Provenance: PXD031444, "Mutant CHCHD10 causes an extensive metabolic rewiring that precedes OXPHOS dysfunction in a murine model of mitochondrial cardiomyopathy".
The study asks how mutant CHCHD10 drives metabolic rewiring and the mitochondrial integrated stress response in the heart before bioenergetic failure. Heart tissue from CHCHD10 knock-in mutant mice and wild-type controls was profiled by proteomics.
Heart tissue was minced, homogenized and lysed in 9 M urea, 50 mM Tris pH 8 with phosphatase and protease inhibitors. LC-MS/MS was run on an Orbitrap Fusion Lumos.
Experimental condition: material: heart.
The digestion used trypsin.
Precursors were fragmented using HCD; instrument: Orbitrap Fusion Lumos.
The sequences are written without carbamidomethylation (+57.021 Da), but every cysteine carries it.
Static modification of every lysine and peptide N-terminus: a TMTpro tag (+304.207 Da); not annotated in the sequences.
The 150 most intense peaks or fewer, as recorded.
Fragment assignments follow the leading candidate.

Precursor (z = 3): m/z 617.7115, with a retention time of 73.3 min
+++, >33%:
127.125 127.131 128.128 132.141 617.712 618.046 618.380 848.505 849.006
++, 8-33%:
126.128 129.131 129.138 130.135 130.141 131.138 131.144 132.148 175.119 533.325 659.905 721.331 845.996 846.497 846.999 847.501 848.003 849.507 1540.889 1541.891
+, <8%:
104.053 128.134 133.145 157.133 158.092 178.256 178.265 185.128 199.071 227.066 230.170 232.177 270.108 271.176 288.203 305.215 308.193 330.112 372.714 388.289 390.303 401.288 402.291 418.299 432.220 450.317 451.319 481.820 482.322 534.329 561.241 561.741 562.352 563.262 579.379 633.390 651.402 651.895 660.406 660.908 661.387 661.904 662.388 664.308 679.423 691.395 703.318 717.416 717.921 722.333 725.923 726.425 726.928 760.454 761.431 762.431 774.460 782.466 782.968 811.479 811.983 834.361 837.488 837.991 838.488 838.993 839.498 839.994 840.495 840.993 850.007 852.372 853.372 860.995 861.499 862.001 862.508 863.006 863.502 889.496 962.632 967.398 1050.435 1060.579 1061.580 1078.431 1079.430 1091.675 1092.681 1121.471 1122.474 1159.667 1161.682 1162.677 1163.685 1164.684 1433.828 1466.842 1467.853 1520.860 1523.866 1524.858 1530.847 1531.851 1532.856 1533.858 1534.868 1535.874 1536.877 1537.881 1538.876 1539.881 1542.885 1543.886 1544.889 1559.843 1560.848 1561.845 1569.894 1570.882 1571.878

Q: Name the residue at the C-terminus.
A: Arginine [R].

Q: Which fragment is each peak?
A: 618.046 [precursor 3+ isotope]; 617.712 [precursor 3+]; 127.131 [reporter ion]; 618.380 [precursor 3+ 2nd isotope]; 127.125 [reporter ion]; 132.141 [reporter ion]; 128.128 [reporter ion]; 131.144 [reporter ion]; 131.138 [reporter ion]; 132.148 [reporter ion]; 129.131 [reporter ion]; 130.135 [reporter ion]; 129.138 [reporter ion]; 126.128 [reporter ion]; 175.119 [y1]; 130.141 [reporter ion]; 533.325 [b2]; 659.905 [y8 2+]; 660.406 [y8 2+ isotope]; 726.425 [b7 2+ isotope]; 661.387 [b3]; 725.923 [b7 2+]; 401.288 [y3]; 418.299 [b1]; 128.134 [reporter ion]; 782.466 [b8 2+]; 782.968 [b8 2+ isotope]; 305.215 [cleaved tag]; 717.416 [y9 2+]; 861.499 [a5]; 889.496 [b5]; 481.820 [y5 2+]; 717.921 [y9 2+ isotope]; 862.508 [a5 isotope]; 662.388 [b3 isotope]; 760.454 [b4]; 534.329 [b2 isotope]; 1433.828 [y9]; 660.908 [y8 2+ 2nd isotope]; 1092.681 [y6 isotope]; 158.092 [y1-NH3]; 390.303 [a1]; 288.203 [y2]; 402.291 [y3 isotope]; 482.322 [y5 2+ isotope]; 1091.675 [y6]; 962.632 [y5]; 271.176 [y2-NH3]; 726.928 [b7 2+ 2nd isotope]; 633.390 [a3]; 133.145 [reporter ion]

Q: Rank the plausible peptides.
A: LDQVEKELLR, probability 99%

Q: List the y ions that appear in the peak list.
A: y1, y2, y3, y5, y6, y8 and y9.

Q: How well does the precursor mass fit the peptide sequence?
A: Referenced to the computed m/z of 617.7114, the error is +0.2 ppm.

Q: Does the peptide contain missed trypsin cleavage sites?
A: 1 (after K6).

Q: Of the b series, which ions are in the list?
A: b1, b2, b3, b4, b5, b7 and b8.